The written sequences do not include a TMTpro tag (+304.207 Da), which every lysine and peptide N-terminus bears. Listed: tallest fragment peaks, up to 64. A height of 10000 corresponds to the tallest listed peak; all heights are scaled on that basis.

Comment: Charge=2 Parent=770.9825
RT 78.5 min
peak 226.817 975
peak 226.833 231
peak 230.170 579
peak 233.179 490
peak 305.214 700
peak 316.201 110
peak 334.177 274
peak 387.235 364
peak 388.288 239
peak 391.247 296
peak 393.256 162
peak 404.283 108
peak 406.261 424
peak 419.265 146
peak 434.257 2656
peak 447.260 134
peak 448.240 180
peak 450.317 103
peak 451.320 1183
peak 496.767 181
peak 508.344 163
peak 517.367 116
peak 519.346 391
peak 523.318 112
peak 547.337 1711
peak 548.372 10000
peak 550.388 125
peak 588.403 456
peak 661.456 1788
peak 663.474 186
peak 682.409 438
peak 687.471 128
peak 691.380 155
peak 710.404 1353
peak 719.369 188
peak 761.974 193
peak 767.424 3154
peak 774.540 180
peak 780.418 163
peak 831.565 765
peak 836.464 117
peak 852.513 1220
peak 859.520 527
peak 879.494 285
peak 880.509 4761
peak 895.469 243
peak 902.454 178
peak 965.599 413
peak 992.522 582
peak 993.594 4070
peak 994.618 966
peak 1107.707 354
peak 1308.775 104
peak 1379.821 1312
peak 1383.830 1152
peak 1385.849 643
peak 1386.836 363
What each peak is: 305.214: cleaved tag, 334.177: internal LYG, 406.261: a1, 434.257: b1, 447.260: internal LYGI, 451.320: y1, 519.346: a2, 547.337: b2, 548.372: y2, 661.456: y3, 682.409: a3, 710.404: b3, 761.974: precursor-H2O++, 767.424: b4, 774.540: y4, 831.565: y5, 852.513: a5, 880.509: b5, 965.599: a6, 993.594: b6, 994.618: y6, 1107.707: y7
Top hit: ELYGIIPK
Estimated confidence: 99%
Mods: only the fixed ones
Elemental formula: C61[13C]14H123N11[15N]4O18
Calculated mass: 1539.9522 Da
Explained intensity: 76%
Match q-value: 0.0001
Protein: 3-methylcrotonoyl-CoA carboxylase beta subunit (mccB, Q6MHG5)
Location: 288-295
Taxon: Bdellovibrio bacteriovorus
Another precursor seems to contribute: VIAVGDFAQLPPVTHTGQR, charge 3, m/z 770.77; its peaks: 517.367: b2, 588.403: b3, 687.471: b4, 859.520: b6, 895.469: y8, 992.522: y9

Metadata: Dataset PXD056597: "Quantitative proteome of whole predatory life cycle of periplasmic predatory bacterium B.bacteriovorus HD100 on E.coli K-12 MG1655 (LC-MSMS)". The sample was sourced from Bdellovibrio bacteriovorus HD100. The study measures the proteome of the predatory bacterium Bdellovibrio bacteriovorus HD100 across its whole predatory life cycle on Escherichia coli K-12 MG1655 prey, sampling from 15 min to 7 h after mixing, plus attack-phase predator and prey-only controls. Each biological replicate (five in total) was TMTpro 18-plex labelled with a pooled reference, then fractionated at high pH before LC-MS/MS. Sample details: strain: HD100 and K-12 MG1655; material: cell pellet; genotype: wild type; medium: Ca/HEPES buffer. Cleaved with trypsin. Data were collected on Orbitrap Fusion Lumos.